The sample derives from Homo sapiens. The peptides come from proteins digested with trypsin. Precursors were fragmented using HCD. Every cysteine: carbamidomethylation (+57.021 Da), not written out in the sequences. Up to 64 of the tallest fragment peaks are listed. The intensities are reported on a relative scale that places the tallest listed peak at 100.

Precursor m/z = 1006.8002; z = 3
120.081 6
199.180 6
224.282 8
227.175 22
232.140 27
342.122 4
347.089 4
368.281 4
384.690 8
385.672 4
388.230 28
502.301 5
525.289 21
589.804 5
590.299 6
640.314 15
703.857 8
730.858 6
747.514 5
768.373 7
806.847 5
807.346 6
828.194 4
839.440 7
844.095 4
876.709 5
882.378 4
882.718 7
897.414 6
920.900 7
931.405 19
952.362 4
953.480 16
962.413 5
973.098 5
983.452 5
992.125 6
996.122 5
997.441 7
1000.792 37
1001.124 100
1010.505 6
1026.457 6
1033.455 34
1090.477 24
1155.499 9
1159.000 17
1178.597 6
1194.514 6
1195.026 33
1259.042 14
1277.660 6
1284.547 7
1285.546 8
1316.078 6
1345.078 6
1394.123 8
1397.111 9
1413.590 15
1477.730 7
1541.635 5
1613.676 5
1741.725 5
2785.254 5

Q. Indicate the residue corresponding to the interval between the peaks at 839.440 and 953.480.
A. The peaks are 114.040 apart, matching asparagine (N) with residue mass 114.043.

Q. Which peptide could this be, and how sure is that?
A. LLFQEAHNGPAVEAQEEEEEQDHGVGR
Match confidence: near certain, 99%
Also possible: none

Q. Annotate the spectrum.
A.
mz,ion
120.081,F immonium
199.180,a2
227.175,b2
232.140,y2
384.690,y7(2+)
388.230,y4
502.301,b4
525.289,y5
589.804,b11(2+)
640.314,y6
703.857,b13(2+)
730.858,b14-NH3(2+)
768.373,y7
806.847,y14(2+)
807.346,y14(2+) M+1
839.440,b7
882.378,y24(3+)
882.718,y24(3+) M+1
897.414,y8
920.900,y16(2+)
931.405,y25(3+)
953.480,b8
1000.792,parent-H2O(3+)
1001.124,parent-NH3(3+)
1010.505,b9
1026.457,y9
1033.455,y19(2+)
1090.477,y20(2+)
1155.499,y10
1159.000,y21(2+)
1178.597,b11
1194.514,y22(2+)
1259.042,y23(2+)
1277.660,b12
1284.547,y11
1285.546,y11 M+1
1316.078,b23(2+)
1394.123,b25(2+)
1413.590,y12
1477.730,b14
1541.635,y13
1741.725,y15